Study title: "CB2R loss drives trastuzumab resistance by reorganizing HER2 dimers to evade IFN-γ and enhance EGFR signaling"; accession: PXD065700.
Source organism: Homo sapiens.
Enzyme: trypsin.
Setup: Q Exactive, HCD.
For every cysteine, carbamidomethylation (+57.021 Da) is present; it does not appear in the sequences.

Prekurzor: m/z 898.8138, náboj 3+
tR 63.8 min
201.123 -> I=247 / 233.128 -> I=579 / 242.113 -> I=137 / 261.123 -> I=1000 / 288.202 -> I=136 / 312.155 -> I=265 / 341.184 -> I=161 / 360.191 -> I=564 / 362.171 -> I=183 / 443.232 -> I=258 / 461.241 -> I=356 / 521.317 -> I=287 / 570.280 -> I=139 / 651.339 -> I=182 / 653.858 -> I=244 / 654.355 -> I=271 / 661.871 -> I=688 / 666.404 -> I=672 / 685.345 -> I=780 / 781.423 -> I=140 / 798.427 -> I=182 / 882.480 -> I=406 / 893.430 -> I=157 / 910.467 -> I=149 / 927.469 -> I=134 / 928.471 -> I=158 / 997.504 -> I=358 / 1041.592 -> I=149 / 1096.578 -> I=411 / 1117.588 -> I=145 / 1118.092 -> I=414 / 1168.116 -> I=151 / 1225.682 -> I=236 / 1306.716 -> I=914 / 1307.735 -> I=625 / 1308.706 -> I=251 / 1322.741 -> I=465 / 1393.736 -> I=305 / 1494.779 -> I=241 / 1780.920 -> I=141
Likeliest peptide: PYVTPGSVLGGTATSPIVDTDHQLLR (firm)
Modified residues: none
Chemical formula: C119H192N32O39
Explained intensity: 59%
Protein's organism: Homo sapiens
Measured neutral mass: 2693.420 Da
Peak labels: 288.202 = y2, 666.404 = y5, 781.423 = y6, 882.480 = y7, 997.504 = y8, 1096.578 = y9, 1306.716 = y11, 653.858 = y11 2+, 1393.736 = y12, 1494.779 = y13, 1780.920 = y17, 1117.588 = y22 2+, 1168.116 = y23 2+, 261.123 = b2, 360.191 = b3, 461.241 = b4, 443.232 = b4-H2O, 233.128 = a2, 201.123 = int VT, 242.113 = int PGS, 341.184 = int PGSV, 654.355 = y11 2+ M+1